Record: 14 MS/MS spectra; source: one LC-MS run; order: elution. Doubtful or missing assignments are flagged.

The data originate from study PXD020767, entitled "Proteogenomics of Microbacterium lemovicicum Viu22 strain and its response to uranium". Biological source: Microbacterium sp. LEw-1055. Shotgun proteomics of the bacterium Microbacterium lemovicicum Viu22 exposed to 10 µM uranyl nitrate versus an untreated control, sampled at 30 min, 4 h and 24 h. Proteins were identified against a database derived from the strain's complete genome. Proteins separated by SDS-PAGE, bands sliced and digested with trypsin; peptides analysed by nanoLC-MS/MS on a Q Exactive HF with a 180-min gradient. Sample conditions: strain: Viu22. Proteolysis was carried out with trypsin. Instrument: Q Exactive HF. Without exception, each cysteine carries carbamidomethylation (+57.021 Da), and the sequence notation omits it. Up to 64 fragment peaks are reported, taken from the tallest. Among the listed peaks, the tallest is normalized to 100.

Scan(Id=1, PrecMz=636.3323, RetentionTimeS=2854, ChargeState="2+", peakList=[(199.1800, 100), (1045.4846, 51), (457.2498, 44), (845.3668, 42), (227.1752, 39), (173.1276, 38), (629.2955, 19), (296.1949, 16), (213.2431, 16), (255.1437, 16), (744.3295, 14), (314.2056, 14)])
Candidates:
  LISITDGDGQPR - high
Elemental formula: C53H90N16O20 | Calculated mass: 1270.6517 Da | Observed mass: 1270.650 Da
Matched peaks: 199.1800 [a2+], 227.1752 [b2+], 255.1437 [y2-NH3+], 296.1949 [b3-H2O+], 314.2056 [b3+], 457.2498 [y4+], 629.2955 [y6+], 744.3295 [y7+], 845.3668 [y8+], 1045.4846 [y10+]

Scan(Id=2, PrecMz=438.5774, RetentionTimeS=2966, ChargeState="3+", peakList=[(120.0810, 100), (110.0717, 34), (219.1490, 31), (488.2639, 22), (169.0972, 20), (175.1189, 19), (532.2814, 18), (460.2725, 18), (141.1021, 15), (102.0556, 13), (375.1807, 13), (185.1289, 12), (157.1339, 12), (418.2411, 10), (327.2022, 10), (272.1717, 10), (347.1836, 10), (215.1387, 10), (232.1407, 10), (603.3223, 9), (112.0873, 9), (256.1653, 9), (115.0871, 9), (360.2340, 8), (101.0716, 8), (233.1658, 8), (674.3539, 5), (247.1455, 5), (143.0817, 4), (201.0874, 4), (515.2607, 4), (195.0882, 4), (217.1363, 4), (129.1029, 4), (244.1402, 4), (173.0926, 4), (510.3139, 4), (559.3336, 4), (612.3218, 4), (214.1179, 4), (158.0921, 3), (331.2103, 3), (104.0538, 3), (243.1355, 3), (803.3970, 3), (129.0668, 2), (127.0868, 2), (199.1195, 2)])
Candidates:
  IAAALAEAANSGVR - high
Elemental formula: C55H96N18O19 | Calculated mass: 1312.7099 Da | Observed mass: 1312.710 Da
Matched peaks: 102.0556 [immonium E], 112.0873 [immonium R-NH3], 157.1339 [a2+], 158.0921 [y1-NH3+], 175.1189 [y1+], 185.1289 [b2+], 214.1179 [AAA internal], 256.1653 [b3+], 327.2022 [b4+], 331.2103 [y3+], 418.2411 [y4+], 515.2607 [y5-NH3+], 532.2814 [y5+], 603.3223 [y6+], 674.3539 [y7+], 803.3970 [y8+]

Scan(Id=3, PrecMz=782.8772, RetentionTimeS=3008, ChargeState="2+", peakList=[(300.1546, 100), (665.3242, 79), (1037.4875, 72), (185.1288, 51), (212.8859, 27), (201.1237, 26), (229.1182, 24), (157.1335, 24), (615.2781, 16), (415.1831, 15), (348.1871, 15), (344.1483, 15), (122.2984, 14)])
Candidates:
  LADLDPSSTPGYSGGK - fairly high
Elemental formula: C67H105N17O26 | Calculated mass: 1563.7417 Da | Observed mass: 1563.740 Da
Matched peaks: 157.1335 [a2+], 185.1288 [b2+], 201.1237 [DL-CO internal], 229.1182 [DL internal], 300.1546 [b3+], 348.1871 [y4+], 415.1831 [ADLD internal], 665.3242 [y7+], 1037.4875 [y11+]

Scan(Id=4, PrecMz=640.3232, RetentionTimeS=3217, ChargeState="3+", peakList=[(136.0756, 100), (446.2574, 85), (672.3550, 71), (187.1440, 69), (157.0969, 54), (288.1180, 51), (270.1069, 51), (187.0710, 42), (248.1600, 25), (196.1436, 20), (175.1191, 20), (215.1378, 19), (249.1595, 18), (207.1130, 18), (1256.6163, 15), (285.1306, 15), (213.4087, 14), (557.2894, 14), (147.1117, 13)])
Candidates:
  VGETLYATQFHPEPTTK - fairly high
Elemental formula: C87H131N21O28 | Calculated mass: 1917.9472 Da | Observed mass: 1917.948 Da
Matched peaks: 136.0756 [immonium Y], 147.1117 [y1+], 157.0969 [b2+], 187.0710 [GE internal], 187.1440 [TL-CO internal], 215.1378 [TL internal], 248.1600 [y2+], 270.1069 [GET-H2O internal], 285.1306 [FH internal], 288.1180 [GET internal], 446.2574 [y4+], 557.2894 [y5-H2O+], 672.3550 [y6+], 1256.6163 [y11+]

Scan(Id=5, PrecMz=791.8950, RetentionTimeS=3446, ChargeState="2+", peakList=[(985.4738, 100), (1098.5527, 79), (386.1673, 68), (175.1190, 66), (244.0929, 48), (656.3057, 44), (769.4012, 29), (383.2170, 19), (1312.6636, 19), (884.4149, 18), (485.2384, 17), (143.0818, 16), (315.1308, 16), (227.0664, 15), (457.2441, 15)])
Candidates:
  AAQDVLTDISGEAHR - high
Elemental formula: C65H107N21O25 | Calculated mass: 1581.7747 Da | Observed mass: 1581.775 Da
Matched peaks: 143.0818 [b2+], 175.1190 [y1+], 244.0929 [QD internal], 315.1308 [AQD internal], 383.2170 [y3+], 386.1673 [b4+], 457.2441 [a5+], 485.2384 [b5+], 656.3057 [y6+], 769.4012 [y7+], 884.4149 [y8+], 985.4738 [y9+], 1098.5527 [y10+], 1312.6636 [y12+]

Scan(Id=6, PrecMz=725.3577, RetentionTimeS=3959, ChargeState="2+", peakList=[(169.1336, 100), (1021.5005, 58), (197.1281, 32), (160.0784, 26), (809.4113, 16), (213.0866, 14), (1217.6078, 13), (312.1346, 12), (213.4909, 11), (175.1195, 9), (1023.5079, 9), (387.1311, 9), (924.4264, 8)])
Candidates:
  MTPVPDLGEATYR - fairly high
Elemental formula: C63H100N16O21S | Calculated mass: 1448.6970 Da | Observed mass: 1448.701 Da
Matched peaks: 175.1195 [y1+], 312.1346 [b3-H2O+], 809.4113 [y7+], 924.4264 [y8+], 1021.5005 [y9+], 1217.6078 [y11+]

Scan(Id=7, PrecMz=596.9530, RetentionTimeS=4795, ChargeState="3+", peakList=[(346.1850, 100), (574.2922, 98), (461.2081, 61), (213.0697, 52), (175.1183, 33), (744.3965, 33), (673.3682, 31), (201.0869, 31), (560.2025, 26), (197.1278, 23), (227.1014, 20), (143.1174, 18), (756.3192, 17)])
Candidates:
  M[Oxidation]EGPEITAAEAVLDNGR - fairly high
Elemental formula: C73H121N21O29S | Calculated mass: 1787.8360 Da | Observed mass: 1787.837 Da
Matched peaks: 175.1183 [y1+], 201.0869 [AE internal], 227.1014 [PE internal], 346.1850 [y3+], 461.2081 [y4+], 560.2025 [b5+], 574.2922 [y5+], 744.3965 [y7+], 756.3192 [b7-H2O+]

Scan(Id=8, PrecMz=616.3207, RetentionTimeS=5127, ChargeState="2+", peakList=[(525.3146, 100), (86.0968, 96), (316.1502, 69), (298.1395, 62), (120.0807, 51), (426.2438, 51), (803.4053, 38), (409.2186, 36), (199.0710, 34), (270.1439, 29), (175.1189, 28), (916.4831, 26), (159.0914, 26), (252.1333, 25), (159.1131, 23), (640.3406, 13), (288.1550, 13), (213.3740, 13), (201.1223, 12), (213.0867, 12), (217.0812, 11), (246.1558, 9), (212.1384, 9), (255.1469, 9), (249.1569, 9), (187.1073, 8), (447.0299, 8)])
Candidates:
  [Acetyl]-SSVLYDVPGPR - high
Elemental formula: C55H86N14O18 | Calculated mass: 1230.6245 Da | Observed mass: 1230.627 Da
Matched peaks: 86.0968 [immonium L/I], 159.1131 [SV-CO internal], 175.1189 [y1+], 187.1073 [SV internal], 199.0710 [b2-H2O+], 217.0812 [b2+], 252.1333 [PGP internal], 255.1469 [y2-NH3+], 288.1550 [a3+], 298.1395 [b3-H2O+], 316.1502 [b3+], 409.2186 [y4-NH3+], 426.2438 [y4+], 525.3146 [y5+], 640.3406 [y6+], 803.4053 [y7+], 916.4831 [y8+]

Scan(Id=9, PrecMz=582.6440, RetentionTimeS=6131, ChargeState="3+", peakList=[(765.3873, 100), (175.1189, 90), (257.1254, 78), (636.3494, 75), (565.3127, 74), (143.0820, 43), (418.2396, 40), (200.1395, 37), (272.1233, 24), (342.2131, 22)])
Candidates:
  AANIVGDVAAVEAFTAAR - fairly high
Elemental formula: C76H124N22O25 | Calculated mass: 1744.9108 Da | Observed mass: 1744.910 Da
Matched peaks: 143.0820 [b2+], 175.1189 [y1+], 257.1254 [b3+], 272.1233 [VGD internal], 418.2396 [y4+], 565.3127 [y5+], 636.3494 [y6+], 765.3873 [y7+]

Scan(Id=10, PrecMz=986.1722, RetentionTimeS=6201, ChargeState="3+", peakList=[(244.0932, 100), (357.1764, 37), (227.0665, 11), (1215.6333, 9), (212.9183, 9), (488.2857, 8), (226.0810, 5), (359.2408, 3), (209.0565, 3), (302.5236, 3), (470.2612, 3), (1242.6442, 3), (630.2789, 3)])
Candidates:
  DQLISDAQTQAASILADAEAKGRDEIAR - low
Observed mass: 2955.495 Da
Matched peaks: 226.0810 [b2-H2O+], 227.0665 [b2-NH3+], 244.0932 [b2+], 357.1764 [b3+], 359.2408 [y3+], 470.2612 [b4+], 488.2857 [y4+], 1215.6333 [y11+]

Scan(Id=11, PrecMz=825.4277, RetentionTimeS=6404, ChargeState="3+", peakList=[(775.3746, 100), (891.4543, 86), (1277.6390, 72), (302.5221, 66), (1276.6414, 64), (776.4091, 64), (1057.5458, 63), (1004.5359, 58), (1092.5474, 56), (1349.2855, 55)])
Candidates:
  QRFDDLPNVIGQSIDQATSTLR - low
Observed mass: 2473.261 Da
Matched peaks: 775.3746 [b6+], 891.4543 [y8+], 1004.5359 [y9+], 1276.6414 [y12+], 1277.6390 [y12+ isotope]

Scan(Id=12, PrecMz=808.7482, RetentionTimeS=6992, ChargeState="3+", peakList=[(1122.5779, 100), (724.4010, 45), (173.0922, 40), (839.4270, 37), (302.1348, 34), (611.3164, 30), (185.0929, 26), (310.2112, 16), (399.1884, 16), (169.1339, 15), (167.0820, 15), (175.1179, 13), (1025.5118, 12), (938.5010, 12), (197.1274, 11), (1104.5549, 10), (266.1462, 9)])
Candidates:
  TAEFPVLTGTDGIPSVDISTFTR - fairly high
Elemental formula: C108H170N26O37 | Calculated mass: 2423.2220 Da | Observed mass: 2423.223 Da
Matched peaks: 167.0820 [PS-H2O internal], 169.1339 [PV-CO internal], 173.0922 [b2+], 175.1179 [y1+], 185.0929 [PS internal], 197.1274 [PV internal], 302.1348 [b3+], 310.2112 [PVL internal], 399.1884 [PSVD internal], 611.3164 [y5+], 724.4010 [y6+], 839.4270 [y7+], 938.5010 [y8+], 1122.5779 [y10+]

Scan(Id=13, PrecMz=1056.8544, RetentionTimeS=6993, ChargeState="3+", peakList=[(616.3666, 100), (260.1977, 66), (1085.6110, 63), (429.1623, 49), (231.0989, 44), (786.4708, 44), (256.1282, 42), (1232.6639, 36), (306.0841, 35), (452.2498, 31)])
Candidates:
  SETEYPAAAETSTEPASLTFADLGLGEAVLK - low
Observed mass: 3167.541 Da
Matched peaks: 231.0989 [ET internal], 256.1282 [PAS internal], 260.1977 [y2+], 429.1623 [b4-H2O+], 616.3666 [y6+], 786.4708 [y8+], 1085.6110 [y11+], 1232.6639 [y12+]

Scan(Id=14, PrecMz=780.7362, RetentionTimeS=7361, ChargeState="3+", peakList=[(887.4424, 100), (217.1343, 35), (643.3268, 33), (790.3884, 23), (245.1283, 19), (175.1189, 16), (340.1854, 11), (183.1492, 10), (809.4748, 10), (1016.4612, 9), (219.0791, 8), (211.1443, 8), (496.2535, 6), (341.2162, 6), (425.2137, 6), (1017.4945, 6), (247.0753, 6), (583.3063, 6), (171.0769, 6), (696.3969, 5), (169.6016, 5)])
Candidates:
  GLPLEKDLIVDMEPFFASYR - fairly high
Elemental formula: C109H166N24O31S | Calculated mass: 2339.1872 Da | Observed mass: 2339.187 Da
Matched peaks: 175.1189 [y1+], 183.1492 [LP-CO internal], 211.1443 [LP internal], 217.1343 [PF-CO internal], 219.0791 [DM-CO internal], 245.1283 [PF internal], 247.0753 [DM internal], 340.1854 [PLE internal], 425.2137 [y3+], 496.2535 [y4+], 583.3063 [PLEKD internal], 643.3268 [y5+], 696.3969 [PLEKDL internal], 790.3884 [y6+], 887.4424 [y7+]